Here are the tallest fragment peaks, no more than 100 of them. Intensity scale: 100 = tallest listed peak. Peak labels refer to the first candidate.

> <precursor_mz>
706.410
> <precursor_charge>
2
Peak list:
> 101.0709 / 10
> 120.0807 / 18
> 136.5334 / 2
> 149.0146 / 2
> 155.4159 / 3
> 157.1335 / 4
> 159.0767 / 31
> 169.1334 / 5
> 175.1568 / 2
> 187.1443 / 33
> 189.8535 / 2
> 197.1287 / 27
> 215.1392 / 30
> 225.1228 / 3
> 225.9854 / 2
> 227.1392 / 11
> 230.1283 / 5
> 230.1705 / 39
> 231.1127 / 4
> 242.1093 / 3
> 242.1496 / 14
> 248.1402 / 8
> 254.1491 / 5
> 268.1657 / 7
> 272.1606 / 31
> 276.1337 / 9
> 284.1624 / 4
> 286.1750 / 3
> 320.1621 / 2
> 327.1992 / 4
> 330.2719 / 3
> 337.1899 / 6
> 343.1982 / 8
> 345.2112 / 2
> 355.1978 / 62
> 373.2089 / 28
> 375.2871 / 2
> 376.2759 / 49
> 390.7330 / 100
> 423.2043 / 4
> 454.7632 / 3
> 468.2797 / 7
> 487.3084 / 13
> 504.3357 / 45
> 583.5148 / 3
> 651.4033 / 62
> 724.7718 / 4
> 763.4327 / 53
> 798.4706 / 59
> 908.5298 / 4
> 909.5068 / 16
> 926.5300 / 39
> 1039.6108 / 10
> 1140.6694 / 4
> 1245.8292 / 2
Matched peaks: y1 at 376.2759; y2 at 504.3357; y3 at 651.4033; y4 at 798.4706; y5 at 926.5300; y6 at 1039.6108; y7 at 1140.6694; b2 at 159.0767; b3 at 272.1606; b4 at 373.2089; y2-17 at 487.3084; y5-17 at 909.5068; b3-18 at 254.1491; b4-18 at 355.1978; b5-18 at 468.2797; a4 at 345.2112; int(LT-28) at 187.1443; int(LT-18) at 197.1287; int(LT) at 215.1392; int(IQ) at 242.1496; int(QF-28) at 248.1402; int(ALT-18) at 268.1657; int(QF) at 276.1337; int(ALT) at 286.1750; int(TIQ) at 343.1982; int(QFF) at 423.2043; Imm-Q at 101.0709; Imm-F at 120.0807; cleaved tag at 230.1705
Candidate peptides:
1) SALTIQFFQK(+229.16) 99%
Modifications: a TMT 6/10/11-plex tag on K10 | Monoisotopic mass: 1410.8074 Da | Bonds covered: 8 of 9 | Species: Mus musculus | Measured neutral mass: 1410.805 Da

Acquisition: Sample source (organism): Mus musculus. The digest was prepared with trypsin. Mass spectrometer used: LTQ Orbitrap Velos. Fragment peaks have been charge-reduced to 1+ wherever their charge could be determined.